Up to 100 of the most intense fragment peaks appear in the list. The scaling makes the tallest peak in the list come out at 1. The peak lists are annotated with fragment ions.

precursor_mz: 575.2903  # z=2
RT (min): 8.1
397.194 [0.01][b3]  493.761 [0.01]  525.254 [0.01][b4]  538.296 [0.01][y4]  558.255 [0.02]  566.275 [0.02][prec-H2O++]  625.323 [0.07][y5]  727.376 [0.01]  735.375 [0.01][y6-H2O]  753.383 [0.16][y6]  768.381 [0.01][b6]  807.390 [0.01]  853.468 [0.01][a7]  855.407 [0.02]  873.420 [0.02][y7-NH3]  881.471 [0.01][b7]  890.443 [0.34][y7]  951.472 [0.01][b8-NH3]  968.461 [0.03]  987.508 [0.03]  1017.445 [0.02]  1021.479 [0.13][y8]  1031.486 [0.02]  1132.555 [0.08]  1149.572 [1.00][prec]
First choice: KMHQSRISY - 99%
Mods: none; Chemical formula: C49H80N16O14S; Error: -8.7 ppm; Intensity explained: 88%; Backbone bonds with an ion: 7 of 8; Protein: Abnormal spindle-like microcephaly-associated protein (ASPM, Q8IZT6); Position in protein: 2128-2136; Neutral mass: 1148.566 Da; Order not shown by the fragments: S8-Y9

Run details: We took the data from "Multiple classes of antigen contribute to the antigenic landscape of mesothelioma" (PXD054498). Sample origin: Homo sapiens. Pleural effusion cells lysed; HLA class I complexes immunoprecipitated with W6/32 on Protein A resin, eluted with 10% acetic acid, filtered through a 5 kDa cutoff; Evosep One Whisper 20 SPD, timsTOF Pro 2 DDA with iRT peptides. Sample details: material: pleural effusion cells; clinical group: epithelioid malignant pleural mesothelioma; extract: HLA class I peptides (W6/32 immunoprecipitation). The workflow contained no protease digestion step. Spectra were acquired on Bruker Daltonics timsTOF series.